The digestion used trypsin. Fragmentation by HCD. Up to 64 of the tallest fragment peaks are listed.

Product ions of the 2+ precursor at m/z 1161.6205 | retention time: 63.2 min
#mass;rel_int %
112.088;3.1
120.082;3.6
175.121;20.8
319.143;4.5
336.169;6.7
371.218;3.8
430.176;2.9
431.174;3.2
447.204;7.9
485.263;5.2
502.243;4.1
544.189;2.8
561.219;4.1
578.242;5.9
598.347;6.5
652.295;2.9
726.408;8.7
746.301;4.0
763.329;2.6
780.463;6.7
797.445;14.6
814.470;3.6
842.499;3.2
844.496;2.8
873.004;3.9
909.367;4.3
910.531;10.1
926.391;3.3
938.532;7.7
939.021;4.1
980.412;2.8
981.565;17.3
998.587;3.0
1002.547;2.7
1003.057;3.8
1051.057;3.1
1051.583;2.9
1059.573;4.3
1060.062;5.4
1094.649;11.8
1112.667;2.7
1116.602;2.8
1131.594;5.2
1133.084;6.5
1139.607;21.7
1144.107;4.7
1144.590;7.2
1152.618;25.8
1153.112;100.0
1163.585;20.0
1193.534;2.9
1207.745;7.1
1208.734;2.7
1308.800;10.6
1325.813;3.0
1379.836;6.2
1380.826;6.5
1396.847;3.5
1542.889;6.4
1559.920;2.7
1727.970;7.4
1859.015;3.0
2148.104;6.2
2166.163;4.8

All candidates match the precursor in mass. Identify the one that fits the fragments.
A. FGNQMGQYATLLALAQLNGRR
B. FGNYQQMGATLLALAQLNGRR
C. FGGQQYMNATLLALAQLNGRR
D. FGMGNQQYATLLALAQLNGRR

A - FGNQMGQYATLLALAQLNGRR.

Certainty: secure
Identified fragments: imm R-NH3 at 112.088, imm F at 120.082, y1 at 175.121, b3 at 319.143, y3-NH3 at 371.218, b4-NH3 at 430.176, internal GNQM at 431.174, b4 at 447.204, y4-NH3 at 485.263, b5-NH3 at 561.219, b5 at 578.242, y5-NH3 at 598.347, y6-NH3 at 726.408, b7-NH3 at 746.301, b7 at 763.329, y14^2 at 780.463, y7-NH3 at 797.445, y7 at 814.470, y15^2 at 844.496, y16^2 at 873.004, b8-NH3 at 909.367, y8-NH3 at 910.531, b8 at 926.391, y17^2 at 938.532, b9-NH3 at 980.412, y9-NH3 at 981.565, y9 at 998.587, y18^2 at 1002.547, y18^2 M+1 at 1003.057, y19-NH3^2 at 1051.057, y19^2 at 1059.573, y10-NH3 at 1094.649, p-H2O^2 at 1152.618, p-NH3^2 at 1153.112, b11-H2O at 1193.534, y11-NH3 at 1207.745, y12-NH3 at 1308.800, y12 at 1325.813, y13-NH3 at 1379.836, y13 at 1396.847, y14-NH3 at 1542.889, y14 at 1559.920, y16-NH3 at 1727.970, y17-NH3 at 1859.015, b20 at 2148.104